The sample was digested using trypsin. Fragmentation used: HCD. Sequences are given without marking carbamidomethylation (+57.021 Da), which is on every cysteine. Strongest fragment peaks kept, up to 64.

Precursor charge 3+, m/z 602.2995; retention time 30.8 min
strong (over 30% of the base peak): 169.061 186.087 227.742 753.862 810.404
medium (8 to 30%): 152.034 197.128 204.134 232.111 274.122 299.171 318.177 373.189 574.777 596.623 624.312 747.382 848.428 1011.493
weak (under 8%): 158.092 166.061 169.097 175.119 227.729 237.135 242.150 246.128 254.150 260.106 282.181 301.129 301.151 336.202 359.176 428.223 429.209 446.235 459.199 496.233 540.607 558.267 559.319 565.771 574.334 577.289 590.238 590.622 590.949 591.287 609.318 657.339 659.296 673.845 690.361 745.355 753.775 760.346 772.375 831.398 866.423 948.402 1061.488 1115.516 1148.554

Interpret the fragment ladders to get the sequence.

The uncharged mass of the precursor at m/z 602.2995 (3+) is 1803.877 Da.

y ions: C-terminus first, starting mass water plus a proton (19.018):
y2 204.134: +185.116 = a gap (could be G + K, in either order)
y3 318.177: +114.043 = N
y4 446.235: +128.058 = Q
y5 559.319: +113.084 = L/I
y6 690.361: +131.042 = M
y7 747.382: +57.021 = G
y8 848.428: +101.046 = T
y9 1011.493: +163.065 = Y
y10 1148.554: +137.061 = H
Between the last y ion and the whole peptide (MH+): 656.33 = a stretch that the mass alone does not identify

Series: b; read from: N-terminus; start: a proton (1.007):
b2 186.087: +185.080 = a gap (could be A + N, or G + Q, in either order)
b3 299.171: +113.084 = L/I
b4 459.199: +160.028 = C(+57.02)
b5 558.267: +99.068 = V
b6 657.339: +99.072 = V

The steps fix [185.080]LCVVHYTGMLQN[185.116], where a mass stands for residues that they leave open. Read L as L or I.

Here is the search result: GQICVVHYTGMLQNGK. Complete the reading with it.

185.080 = GQ (calculated 185.080)
185.116 = GK (calculated 185.116)
Calculated mass 1803.876 Da; observed 1803.877 Da.

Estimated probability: 0.99
Annotation:
m/z 204.13: y2
m/z 318.18: y3
m/z 446.24: y4
m/z 559.32: y5
m/z 690.36: y6
m/z 747.38: y7
m/z 848.43: y8
m/z 1011.49: y9
m/z 1148.55: y10
m/z 574.78: y10^2+
m/z 624.31: y11^2+
m/z 673.85: y12^2+
m/z 753.86: y13^2+
m/z 810.40: y14^2+
m/z 540.61: y14^3+
m/z 186.09: b2
m/z 299.17: b3
m/z 459.20: b4
m/z 558.27: b5
m/z 657.34: b6
m/z 301.15: y3-NH3
m/z 428.22: y4-H2O
m/z 429.21: y4-NH3
m/z 831.40: y8-NH3
m/z 565.77: y10-H2O^2+
m/z 745.36: y13-NH3^2+
m/z 169.06: b2-NH3
m/z 158.09: a2
m/z 596.62: precursor-NH3^3+
m/z 232.11: int(CV-CO)
m/z 237.14: int(VH)
m/z 242.15: int(QI)
m/z 246.13: int(IC-CO)
m/z 260.11: int(CV)
m/z 274.12: int(IC)
m/z 301.13: int(HY)
m/z 336.20: int(VVH)
m/z 359.18: int(CVV)
m/z 373.19: int(ICV)
m/z 496.23: int(CVVH)